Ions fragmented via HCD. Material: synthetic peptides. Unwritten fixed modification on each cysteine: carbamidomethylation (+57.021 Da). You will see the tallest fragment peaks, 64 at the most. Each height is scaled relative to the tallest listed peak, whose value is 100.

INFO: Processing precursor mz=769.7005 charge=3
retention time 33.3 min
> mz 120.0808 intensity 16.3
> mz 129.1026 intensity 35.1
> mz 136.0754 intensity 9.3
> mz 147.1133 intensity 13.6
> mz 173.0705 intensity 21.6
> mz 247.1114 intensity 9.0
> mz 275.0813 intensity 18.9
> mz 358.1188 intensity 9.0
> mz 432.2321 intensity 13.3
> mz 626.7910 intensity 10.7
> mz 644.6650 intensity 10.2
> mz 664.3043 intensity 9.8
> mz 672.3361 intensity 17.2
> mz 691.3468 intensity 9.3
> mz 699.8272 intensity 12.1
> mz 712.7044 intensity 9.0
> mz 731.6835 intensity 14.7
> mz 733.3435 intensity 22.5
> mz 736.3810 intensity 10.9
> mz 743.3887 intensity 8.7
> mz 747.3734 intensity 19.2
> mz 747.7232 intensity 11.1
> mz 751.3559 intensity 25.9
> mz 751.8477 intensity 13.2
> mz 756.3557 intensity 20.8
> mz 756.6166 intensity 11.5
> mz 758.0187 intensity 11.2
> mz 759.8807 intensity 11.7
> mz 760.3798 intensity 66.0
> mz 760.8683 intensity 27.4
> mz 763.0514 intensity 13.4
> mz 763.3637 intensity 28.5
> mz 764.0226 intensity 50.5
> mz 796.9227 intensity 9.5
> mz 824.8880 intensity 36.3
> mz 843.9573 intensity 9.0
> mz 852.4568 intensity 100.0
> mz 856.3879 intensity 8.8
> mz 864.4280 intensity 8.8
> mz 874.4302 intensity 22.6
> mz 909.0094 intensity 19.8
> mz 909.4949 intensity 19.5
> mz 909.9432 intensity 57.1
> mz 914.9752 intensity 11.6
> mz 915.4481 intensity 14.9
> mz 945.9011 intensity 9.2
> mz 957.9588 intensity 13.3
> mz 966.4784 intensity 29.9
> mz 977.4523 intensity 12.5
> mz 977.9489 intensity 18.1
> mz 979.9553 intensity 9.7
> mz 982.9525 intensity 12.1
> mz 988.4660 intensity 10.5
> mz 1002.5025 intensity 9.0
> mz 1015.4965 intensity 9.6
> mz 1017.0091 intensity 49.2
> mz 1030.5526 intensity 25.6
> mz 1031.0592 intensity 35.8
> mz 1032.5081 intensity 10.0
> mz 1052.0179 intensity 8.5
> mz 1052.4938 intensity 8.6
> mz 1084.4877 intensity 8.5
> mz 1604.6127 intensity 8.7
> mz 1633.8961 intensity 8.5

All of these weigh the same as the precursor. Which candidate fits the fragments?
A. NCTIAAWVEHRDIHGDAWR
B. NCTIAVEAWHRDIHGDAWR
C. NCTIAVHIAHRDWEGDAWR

Option C. Matched b and y ions per candidate: 6 for A, 8 for B and 10 for C.

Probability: 99%
Peak labels: 275.0813 is b2; 358.1188 is b3-H2O; 432.2321 is y3; 664.3043 is y10(2+); 699.8272 is y11(2+); 731.6835 is y18(3+); 756.3557 is y12(2+); 764.0226 is p-NH3(3+); 824.8880 is y13(2+); 874.4302 is y14(2+); 909.9432 is y15(2+); 957.9588 is y16-NH3(2+); 966.4784 is y16(2+); 1017.0091 is y17(2+)